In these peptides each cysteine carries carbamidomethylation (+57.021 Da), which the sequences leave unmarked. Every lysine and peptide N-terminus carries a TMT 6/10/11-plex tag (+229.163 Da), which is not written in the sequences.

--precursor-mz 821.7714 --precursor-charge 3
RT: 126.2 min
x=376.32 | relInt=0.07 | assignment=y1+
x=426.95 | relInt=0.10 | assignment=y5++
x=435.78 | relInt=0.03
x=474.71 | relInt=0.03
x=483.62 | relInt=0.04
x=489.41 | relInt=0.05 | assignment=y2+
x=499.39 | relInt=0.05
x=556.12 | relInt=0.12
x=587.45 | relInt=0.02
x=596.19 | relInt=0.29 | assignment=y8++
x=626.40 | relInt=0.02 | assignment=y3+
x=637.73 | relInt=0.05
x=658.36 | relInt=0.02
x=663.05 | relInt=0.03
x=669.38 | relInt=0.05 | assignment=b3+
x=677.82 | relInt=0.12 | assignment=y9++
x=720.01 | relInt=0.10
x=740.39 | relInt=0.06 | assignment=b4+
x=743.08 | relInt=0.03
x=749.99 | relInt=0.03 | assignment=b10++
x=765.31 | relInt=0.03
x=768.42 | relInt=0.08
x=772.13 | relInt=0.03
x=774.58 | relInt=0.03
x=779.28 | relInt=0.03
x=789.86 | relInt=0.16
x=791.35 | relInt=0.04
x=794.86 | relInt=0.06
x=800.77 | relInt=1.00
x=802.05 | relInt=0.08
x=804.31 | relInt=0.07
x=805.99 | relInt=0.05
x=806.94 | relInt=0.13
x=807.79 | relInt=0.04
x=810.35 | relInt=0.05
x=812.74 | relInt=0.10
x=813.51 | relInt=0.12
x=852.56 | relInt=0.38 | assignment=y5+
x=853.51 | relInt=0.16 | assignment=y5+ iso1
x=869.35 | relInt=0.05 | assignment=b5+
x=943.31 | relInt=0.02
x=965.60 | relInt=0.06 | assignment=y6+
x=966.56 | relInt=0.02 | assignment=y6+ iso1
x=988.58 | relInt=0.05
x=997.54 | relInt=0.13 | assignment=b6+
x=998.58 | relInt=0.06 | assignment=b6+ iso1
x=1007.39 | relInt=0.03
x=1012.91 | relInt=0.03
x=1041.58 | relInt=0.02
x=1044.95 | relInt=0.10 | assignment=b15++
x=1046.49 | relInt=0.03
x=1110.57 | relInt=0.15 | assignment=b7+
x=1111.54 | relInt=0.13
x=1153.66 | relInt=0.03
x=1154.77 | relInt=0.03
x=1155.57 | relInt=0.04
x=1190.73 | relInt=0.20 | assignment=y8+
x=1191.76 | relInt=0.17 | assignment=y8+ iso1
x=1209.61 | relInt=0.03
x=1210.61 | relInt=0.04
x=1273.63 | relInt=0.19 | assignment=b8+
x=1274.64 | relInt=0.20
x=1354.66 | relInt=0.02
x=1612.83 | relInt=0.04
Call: EYM[Oxidation]AEQIYPQLPEHLK
How sure: 99%
Modifications: oxidation on M3 | Elemental formula: C107[13C]8H177N23[15N]2O32S | Share of listed intensity explained: 42% | Bonds covered: 11 of 15 | Source protein: Squalene monooxygenase (Sqle, P52019) | Residues: 356-371 | Protein's organism: Mus musculus | Neutral mass: 2462.292 Da | Order not shown by the fragments: E1-M3, P9-Q10, P12-E13

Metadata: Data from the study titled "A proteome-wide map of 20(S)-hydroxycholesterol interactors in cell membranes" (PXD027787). Taxon: Mus musculus. The sample: strain: NIH3T3; material: cell lysate; extract: biotinylated 20(S)-hydroxycholesterol probe pulldown; method: TMT6plex labelling, real-time search. Protease: trypsin. Fragment ions were generated by CID. Fragment tolerance: 0.5 m/z.